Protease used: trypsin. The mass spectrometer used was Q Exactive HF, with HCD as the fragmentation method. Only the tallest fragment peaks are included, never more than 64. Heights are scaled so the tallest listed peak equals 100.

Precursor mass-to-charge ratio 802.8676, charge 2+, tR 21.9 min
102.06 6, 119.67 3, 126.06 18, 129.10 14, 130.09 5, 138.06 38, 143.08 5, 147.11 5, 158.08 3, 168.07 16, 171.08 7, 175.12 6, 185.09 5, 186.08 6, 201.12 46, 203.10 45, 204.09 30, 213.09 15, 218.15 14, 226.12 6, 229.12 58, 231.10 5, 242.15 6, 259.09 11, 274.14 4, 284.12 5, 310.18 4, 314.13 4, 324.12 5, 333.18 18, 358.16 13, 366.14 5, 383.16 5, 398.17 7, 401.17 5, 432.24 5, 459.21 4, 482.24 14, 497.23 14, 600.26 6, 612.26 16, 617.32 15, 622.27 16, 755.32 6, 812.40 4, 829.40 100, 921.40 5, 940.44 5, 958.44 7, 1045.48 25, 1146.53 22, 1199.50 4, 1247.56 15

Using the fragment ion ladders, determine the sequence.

The 2+ precursor ion, m/z 802.8676, has neutral mass 1603.721 Da.

From a start of water plus a proton (19.018), the y ions read from the C-terminal end:
y1 147.11: +128.09 = K
y2 218.15: +71.04 = A
y3 333.18: +115.03 = D
y4 432.24: +99.06 = V
y6 617.32: +185.08 = a gap, perhaps A + N, or G + Q
y8 829.40: +212.08 = a gap, perhaps D + P
y9 958.44: +129.04 = E
y10 1045.48: +87.04 = S
y11 1146.53: +101.05 = T
Step from the last y ion to MH+: 458.20 = a gap, left open

Reading the b ions from the N-terminus, with a proton (1.007) as the start:
b2 229.12: +228.11 = a gap, perhaps D + L/I, or E + V, or M + P
b3 358.16: +129.04 = E
b4 459.21: +101.05 = T

From these steps alone: <228.11>ETTSE<212.08><185.08>VDAK.

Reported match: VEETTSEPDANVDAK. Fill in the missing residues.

228.11 Da is VE, whose residues add up to 228.111.
212.08 Da is PD, whose residues add up to 212.080.
185.08 Da is AN, whose residues add up to 185.080.
Total: 1603.721 Da calculated, 1603.721 Da from the precursor.

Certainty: very strong
Assigned peaks:
y1	147.11
y2	218.15
y3	333.18
y4	432.24
y6	617.32
y8	829.40
y9	958.44
y10	1045.48
y11	1146.53
b2	229.12
b3	358.16
b4	459.21
y1-H2O	129.10
y1-NH3	130.09
y9-H2O	940.44
a2	201.12
internal-PD-CO	185.09
internal-TT	203.10
internal-PD	213.09
internal-ET	231.10
internal-EE	259.09
internal-PDA	284.12
internal-SEP	314.13
internal-PDAN	398.17
internal-PDANV	497.23
internal-PDANVD	612.26
immonium E	102.06